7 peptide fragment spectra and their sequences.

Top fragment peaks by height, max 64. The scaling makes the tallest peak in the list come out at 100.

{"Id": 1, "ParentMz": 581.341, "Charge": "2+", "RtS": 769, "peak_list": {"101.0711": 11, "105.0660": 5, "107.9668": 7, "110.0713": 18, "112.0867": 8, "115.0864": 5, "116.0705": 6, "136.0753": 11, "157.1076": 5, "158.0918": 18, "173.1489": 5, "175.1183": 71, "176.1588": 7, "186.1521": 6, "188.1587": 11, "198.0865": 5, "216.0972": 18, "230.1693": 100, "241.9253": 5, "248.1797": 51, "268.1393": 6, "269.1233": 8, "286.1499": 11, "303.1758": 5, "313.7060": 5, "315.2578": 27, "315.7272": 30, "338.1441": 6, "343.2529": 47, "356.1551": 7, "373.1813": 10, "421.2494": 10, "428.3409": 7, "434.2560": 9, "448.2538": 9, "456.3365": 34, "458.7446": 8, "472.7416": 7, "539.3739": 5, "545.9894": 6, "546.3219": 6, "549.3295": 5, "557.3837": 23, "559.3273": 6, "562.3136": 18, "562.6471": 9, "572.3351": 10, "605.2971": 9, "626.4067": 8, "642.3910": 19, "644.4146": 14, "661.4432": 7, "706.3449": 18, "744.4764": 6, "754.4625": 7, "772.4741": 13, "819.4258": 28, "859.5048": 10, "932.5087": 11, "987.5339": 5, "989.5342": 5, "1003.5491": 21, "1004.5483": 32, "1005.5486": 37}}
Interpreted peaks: {"175.1183": "y(1) +R", "303.1758": "y(2) +Q", "605.2971": "y(5) +SQS", "706.3449": "y(6) +T", "819.4258": "y(7) +I", "343.2529": "b(1) +[+229.1629]-L", "456.3365": "b(2) +I", "557.3837": "b(3) +T", "644.4146": "b(4) +S", "772.4741": "b(5) +Q", "859.5048": "b(6) +S", "157.1076": "y(1)-H2O", "158.0918": "y(1)-NH3", "286.1499": "y(2)-NH3", "373.1813": "y(3)-NH3", "539.3739": "b(3)-H2O", "626.4067": "b(4)-H2O", "754.4625": "b(5)-H2O", "315.2578": "a(1)", "428.3409": "a(2)", "744.4764": "a(5)", "572.3351": "p-H2O(2+)", "101.0711": "Imm-Q", "112.0867": "Imm-R-NH3", "230.1693": "whole tag"}
Proposed peptides:
1) [+229.1629]-LITSQSQR (confident, 99%)
Share of listed intensity explained: 53% | Precursor neutral mass: 1160.667 Da | Stretches of unproven order: none

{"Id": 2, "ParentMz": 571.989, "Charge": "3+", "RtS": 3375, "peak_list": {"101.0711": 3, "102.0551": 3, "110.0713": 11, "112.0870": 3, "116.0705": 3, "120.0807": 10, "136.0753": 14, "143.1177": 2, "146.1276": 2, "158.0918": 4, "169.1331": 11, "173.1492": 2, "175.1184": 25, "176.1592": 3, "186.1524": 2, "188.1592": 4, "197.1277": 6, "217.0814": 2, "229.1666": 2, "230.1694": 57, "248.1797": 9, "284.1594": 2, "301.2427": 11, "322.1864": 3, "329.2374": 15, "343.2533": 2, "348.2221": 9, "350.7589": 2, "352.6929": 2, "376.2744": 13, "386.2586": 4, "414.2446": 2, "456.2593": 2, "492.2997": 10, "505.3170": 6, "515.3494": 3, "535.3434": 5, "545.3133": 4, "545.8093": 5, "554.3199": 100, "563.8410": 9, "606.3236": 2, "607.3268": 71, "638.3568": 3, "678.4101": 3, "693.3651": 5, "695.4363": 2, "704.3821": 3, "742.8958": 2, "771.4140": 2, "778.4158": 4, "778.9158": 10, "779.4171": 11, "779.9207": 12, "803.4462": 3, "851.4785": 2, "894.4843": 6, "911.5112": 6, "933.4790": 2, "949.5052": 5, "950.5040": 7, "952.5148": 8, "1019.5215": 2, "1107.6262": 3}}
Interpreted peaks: {"175.1184": "y(1) +R", "695.4363": "y(3) +YK[+229.1629]", "348.2221": "y(3)(2+)", "911.5112": "y(5) +SE", "456.2593": "y(5)(2+)", "1107.6262": "y(7) +PV", "554.3199": "y(7)(2+)", "693.3651": "y(9)(2+) +YD", "329.2374": "b(1) +[+229.1629]-V", "492.2997": "b(2) +Y", "607.3268": "b(3) +D", "704.3821": "b(4) +P", "803.4462": "b(5) +V", "1019.5215": "b(7) +SE", "158.0918": "y(1)-NH3", "515.3494": "y(2)-NH3", "678.4101": "y(3)-NH3", "894.4843": "y(5)-NH3", "545.3133": "y(7)-H2O(2+)", "545.8093": "y(7)-NH3(2+)", "301.2427": "a(1)", "169.1331": "PV-CO internal", "197.1277": "PV internal", "217.0814": "SE internal", "284.1594": "PVS internal", "102.0551": "Imm-E", "112.0870": "Imm-R-NH3", "136.0753": "Imm-Y", "230.1694": "whole tag"}
Proposed peptides:
1) [+229.1629]-VYDPVSEYK[+229.1629]R (confident, 99%)
Share of listed intensity explained: 70% | Precursor neutral mass: 1712.945 Da | Stretches of unproven order: S6-E7, Y8-K9

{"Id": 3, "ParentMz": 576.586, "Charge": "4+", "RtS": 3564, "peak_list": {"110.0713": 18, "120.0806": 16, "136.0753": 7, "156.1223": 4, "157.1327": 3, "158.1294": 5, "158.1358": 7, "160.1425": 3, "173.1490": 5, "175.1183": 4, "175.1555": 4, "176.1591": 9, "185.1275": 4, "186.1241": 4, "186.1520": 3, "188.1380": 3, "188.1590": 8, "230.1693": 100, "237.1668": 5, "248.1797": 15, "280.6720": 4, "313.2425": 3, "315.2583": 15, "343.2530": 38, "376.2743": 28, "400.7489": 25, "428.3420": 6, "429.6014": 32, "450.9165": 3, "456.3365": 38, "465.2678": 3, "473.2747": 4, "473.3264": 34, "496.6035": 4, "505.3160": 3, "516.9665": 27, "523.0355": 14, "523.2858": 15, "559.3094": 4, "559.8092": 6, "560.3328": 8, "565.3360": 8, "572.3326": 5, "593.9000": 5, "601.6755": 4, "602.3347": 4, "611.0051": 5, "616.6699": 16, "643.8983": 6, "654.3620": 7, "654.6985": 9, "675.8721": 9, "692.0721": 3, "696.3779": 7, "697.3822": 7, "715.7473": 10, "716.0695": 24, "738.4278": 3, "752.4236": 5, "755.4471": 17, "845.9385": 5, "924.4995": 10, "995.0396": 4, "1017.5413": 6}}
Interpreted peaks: {"376.2743": "y(1) +K[+229.1629]", "473.3264": "y(2) +P", "237.1668": "y(2)(2+)", "400.7489": "y(5)(2+) +GNR", "465.2678": "y(6)(2+) +E", "643.8983": "y(7)(2+) +K[+229.1629]", "429.6014": "y(7)(3+)", "516.9665": "y(9)(3+) +FD", "924.4995": "y(12)(2+) +PSD", "616.6699": "y(12)(3+)", "654.3620": "y(13)(3+) +L", "343.2530": "b(1) +[+229.1629]-L", "456.3365": "b(2) +L", "755.4471": "b(5) +PSD", "1017.5413": "b(7) +FD", "752.4236": "b(9)(2+) +K[+229.1629]E", "611.0051": "b(12)(3+) +GNR", "315.2583": "a(1)", "428.3420": "a(2)", "572.3326": "p-NH3(4+)", "602.3347": "DK[+229.1629]E internal", "120.0806": "Imm-F", "230.1693": "whole tag", "654.6985": "y(13)(3+) iso1"}
Proposed peptides:
1) [+229.1629]-LLPSDFDK[+229.1629]EGNRPK[+229.1629] (confident, 99%)
Share of listed intensity explained: 63% | Precursor neutral mass: 2302.315 Da | Stretches of unproven order: P3-D5, F6-D7, G10-R12

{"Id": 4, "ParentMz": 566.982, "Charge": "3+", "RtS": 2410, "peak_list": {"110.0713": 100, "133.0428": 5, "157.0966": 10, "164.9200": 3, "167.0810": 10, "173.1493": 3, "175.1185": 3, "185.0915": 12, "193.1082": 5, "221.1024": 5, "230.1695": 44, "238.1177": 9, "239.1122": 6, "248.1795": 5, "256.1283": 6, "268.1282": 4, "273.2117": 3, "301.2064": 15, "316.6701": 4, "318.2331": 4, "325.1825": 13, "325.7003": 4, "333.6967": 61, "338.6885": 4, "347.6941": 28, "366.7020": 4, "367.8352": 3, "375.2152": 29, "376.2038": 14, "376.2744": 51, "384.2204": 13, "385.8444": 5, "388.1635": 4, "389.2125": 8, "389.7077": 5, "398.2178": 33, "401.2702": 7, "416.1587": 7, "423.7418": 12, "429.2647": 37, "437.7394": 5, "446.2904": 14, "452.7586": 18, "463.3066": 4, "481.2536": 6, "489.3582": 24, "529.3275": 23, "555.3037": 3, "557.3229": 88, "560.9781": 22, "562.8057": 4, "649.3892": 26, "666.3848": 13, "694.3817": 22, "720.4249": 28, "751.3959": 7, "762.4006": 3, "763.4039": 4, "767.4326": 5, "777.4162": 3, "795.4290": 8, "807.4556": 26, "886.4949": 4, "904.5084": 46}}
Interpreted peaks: {"376.2744": "y(1) +K[+229.1629]", "489.3582": "y(2) +L", "649.3892": "y(3) +C[+57.0215]", "720.4249": "y(4) +A", "807.4556": "y(5) +S", "904.5084": "y(6) +P", "452.7586": "y(6)(2+)", "301.2064": "b(1) +[+229.1629]-A", "429.2647": "b(2) +Q", "557.3229": "b(3) +Q", "694.3817": "b(4) +H", "347.6941": "b(4)(2+)", "795.4290": "b(5) +T", "398.2178": "b(5)(2+)", "886.4949": "y(6)-H2O", "562.8057": "y(8)-H2O(2+)", "338.6885": "b(4)-H2O(2+)", "777.4162": "b(5)-H2O", "389.2125": "b(5)-H2O(2+)", "389.7077": "b(5)-NH3(2+)", "437.7394": "b(6)-H2O(2+)", "481.2536": "b(7)-H2O(2+)", "273.2117": "a(1)", "401.2702": "a(2)", "529.3275": "a(3)", "666.3848": "a(4)", "767.4326": "a(5)", "560.9781": "p-H2O(3+)", "157.0966": "PS-CO internal", "167.0810": "PS-H2O internal", "185.0915": "PS internal", "221.1024": "HT-H2O internal", "238.1177": "PSA-H2O internal", "239.1122": "HT internal", "256.1283": "PSA internal", "416.1587": "PSAC[+57.0215] internal", "110.0713": "Imm-H", "133.0428": "Imm-C(cam)", "230.1695": "whole tag"}
Proposed peptides:
1) [+229.1629]-AQQHTPSAC[+57.0215]LK[+229.1629] (confident, 99%)
Share of listed intensity explained: 77% | Precursor neutral mass: 1697.924 Da | Stretches of unproven order: none

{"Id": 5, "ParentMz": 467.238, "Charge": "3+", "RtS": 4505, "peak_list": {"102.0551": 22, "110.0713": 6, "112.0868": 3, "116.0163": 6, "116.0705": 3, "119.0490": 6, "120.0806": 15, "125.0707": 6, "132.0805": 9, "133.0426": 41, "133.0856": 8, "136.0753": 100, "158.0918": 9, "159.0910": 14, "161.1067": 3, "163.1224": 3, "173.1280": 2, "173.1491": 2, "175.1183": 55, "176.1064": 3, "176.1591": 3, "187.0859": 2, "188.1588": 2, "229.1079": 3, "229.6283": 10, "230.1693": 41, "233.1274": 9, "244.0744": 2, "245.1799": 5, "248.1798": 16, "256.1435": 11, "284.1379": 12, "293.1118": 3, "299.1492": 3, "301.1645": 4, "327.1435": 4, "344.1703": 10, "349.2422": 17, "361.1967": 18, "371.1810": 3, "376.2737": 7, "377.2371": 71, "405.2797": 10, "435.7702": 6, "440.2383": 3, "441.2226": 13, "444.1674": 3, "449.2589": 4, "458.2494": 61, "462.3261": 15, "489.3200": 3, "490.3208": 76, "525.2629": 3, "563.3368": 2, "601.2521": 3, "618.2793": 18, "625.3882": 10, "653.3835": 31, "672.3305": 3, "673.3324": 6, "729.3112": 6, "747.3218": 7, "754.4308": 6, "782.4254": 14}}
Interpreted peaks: {"175.1183": "y(1) +R", "361.1967": "y(2) +W", "458.2494": "y(3) +P", "229.6283": "y(3)(2+)", "618.2793": "y(4) +C[+57.0215]", "747.3218": "y(5) +E", "377.2371": "b(1) +[+229.1629]-F", "490.3208": "b(2) +L", "653.3835": "b(3) +Y", "782.4254": "b(4) +E", "158.0918": "y(1)-NH3", "344.1703": "y(2)-NH3", "440.2383": "y(3)-H2O", "441.2226": "y(3)-NH3", "601.2521": "y(4)-NH3", "729.3112": "y(5)-H2O", "349.2422": "a(1)", "462.3261": "a(2)", "625.3882": "a(3)", "754.4308": "a(4)", "256.1435": "PW-CO internal", "284.1379": "PW internal", "293.1118": "YE internal", "444.1674": "C[+57.0215]PW internal", "102.0551": "Imm-E", "112.0868": "Imm-R-NH3", "120.0806": "Imm-F", "133.0426": "Imm-C(cam)", "136.0753": "Imm-Y", "159.0910": "Imm-W", "230.1693": "whole tag"}
Proposed peptides:
1) [+229.1629]-FLYEC[+57.0215]PWR (confident, 99%)
Share of listed intensity explained: 82% | Precursor neutral mass: 1398.692 Da | Stretches of unproven order: none

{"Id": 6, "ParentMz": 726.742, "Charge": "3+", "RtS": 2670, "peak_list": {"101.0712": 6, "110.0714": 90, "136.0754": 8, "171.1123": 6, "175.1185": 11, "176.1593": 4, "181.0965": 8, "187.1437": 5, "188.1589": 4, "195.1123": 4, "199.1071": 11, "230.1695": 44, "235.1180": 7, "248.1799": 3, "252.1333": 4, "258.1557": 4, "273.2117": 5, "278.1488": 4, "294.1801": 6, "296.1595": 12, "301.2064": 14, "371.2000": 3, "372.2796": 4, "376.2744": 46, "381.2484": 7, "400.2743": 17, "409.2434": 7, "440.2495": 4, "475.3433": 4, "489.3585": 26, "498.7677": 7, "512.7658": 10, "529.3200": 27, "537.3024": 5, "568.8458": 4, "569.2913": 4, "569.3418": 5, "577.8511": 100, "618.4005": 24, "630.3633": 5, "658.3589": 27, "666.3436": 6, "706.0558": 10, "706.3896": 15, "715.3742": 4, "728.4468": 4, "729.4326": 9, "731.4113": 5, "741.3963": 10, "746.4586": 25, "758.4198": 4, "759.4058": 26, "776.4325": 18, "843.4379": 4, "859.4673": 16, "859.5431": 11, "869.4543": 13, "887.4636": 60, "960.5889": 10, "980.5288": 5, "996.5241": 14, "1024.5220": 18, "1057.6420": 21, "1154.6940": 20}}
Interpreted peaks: {"376.2744": "y(1) +K[+229.1629]", "489.3585": "y(2) +I", "618.4005": "y(3) +E", "746.4586": "y(4) +Q", "859.5431": "y(5) +I", "960.5889": "y(6) +T", "1057.6420": "y(7) +P", "1154.6940": "y(8) +P", "577.8511": "y(8)(2+)", "301.2064": "b(1) +[+229.1629]-A", "400.2743": "b(2) +V", "529.3200": "b(3) +E", "658.3589": "b(4) +E", "759.4058": "b(5) +T", "887.4636": "b(6) +Q", "1024.5220": "b(7) +H", "512.7658": "b(7)(2+)", "728.4468": "y(4)-H2O", "729.4326": "y(4)-NH3", "568.8458": "y(8)-H2O(2+)", "569.3418": "y(8)-NH3(2+)", "741.3963": "b(5)-H2O", "869.4543": "b(6)-H2O", "273.2117": "a(1)", "372.2796": "a(2)", "630.3633": "a(4)", "731.4113": "a(5)", "859.4673": "a(6)", "996.5241": "a(7)", "171.1123": "PT-CO internal", "181.0965": "PT-H2O internal", "195.1123": "PP internal", "199.1071": "PT internal", "235.1180": "HP internal", "278.1488": "PPT-H2O internal", "296.1595": "PPT internal", "409.2434": "PPTI internal", "440.2495": "PTIQ internal", "537.3024": "PPTIQ internal", "569.2913": "PTIQE internal", "666.3436": "PPTIQE internal", "101.0712": "Imm-Q", "110.0714": "Imm-H", "230.1695": "whole tag"}
Proposed peptides:
1) [+229.1629]-AVEETQHPPTIQEIK[+229.1629] (confident, 99%)
Share of listed intensity explained: 86% | Precursor neutral mass: 2177.204 Da | Stretches of unproven order: none

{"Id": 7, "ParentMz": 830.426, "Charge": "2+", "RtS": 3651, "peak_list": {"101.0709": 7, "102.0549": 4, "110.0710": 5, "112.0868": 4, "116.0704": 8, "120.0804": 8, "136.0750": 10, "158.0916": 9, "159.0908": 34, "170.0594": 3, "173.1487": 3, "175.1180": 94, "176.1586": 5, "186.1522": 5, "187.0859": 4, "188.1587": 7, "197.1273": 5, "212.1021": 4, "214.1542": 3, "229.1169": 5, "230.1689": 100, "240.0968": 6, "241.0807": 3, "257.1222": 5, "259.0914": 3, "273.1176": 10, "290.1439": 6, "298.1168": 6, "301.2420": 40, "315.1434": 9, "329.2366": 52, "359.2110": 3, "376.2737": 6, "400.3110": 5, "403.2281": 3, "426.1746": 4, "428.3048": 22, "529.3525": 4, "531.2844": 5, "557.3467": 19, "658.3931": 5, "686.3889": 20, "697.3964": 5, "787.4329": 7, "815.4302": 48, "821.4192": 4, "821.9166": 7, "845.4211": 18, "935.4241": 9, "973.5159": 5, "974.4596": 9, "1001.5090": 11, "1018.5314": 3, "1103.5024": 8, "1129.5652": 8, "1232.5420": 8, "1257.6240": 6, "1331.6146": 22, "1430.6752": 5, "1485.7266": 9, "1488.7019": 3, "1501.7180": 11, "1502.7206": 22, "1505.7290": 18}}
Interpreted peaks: {"175.1180": "y(1) +R", "290.1439": "y(2) +D", "403.2281": "y(3) +I", "531.2844": "y(4) +Q", "845.4211": "y(6) +WQ", "974.4596": "y(7) +E", "1103.5024": "y(8) +E", "1232.5420": "y(9) +E", "1331.6146": "y(10) +V", "329.2366": "b(1) +[+229.1629]-V", "428.3048": "b(2) +V", "557.3467": "b(3) +E", "686.3889": "b(4) +E", "815.4302": "b(5) +E", "1001.5090": "b(6) +W", "1129.5652": "b(7) +Q", "1257.6240": "b(8) +Q", "1485.7266": "b(10) +ID", "158.0916": "y(1)-NH3", "273.1176": "y(2)-NH3", "301.2420": "a(1)", "400.3110": "a(2)", "529.3525": "a(3)", "658.3931": "a(4)", "787.4329": "a(5)", "973.5159": "a(6)", "821.4192": "p-H2O(2+)", "821.9166": "p-NH3(2+)", "229.1169": "VE internal", "241.0807": "EE-H2O internal", "257.1222": "QQ internal", "259.0914": "EE internal", "315.1434": "WQ internal", "101.0709": "Imm-Q", "102.0549": "Imm-E", "112.0868": "Imm-R-NH3", "159.0908": "Imm-W", "230.1689": "whole tag"}
Proposed peptides:
1) [+229.1629]-VVEEEWQQIDR (confident, 99%)
Share of listed intensity explained: 79% | Precursor neutral mass: 1658.837 Da | Stretches of unproven order: none

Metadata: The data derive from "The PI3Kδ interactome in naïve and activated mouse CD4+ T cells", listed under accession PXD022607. Source species: Mus musculus. Recorded for this sample: material: CD4+ T cell blasts; extract: streptavidin affinity purification; mixed: p110δ-AviTag vs control pull-down, unstimulated vs TCR-stimulated. Proteolytic enzyme: trypsin. The spectra come from Q Exactive Plus, and fragmentation was by HCD.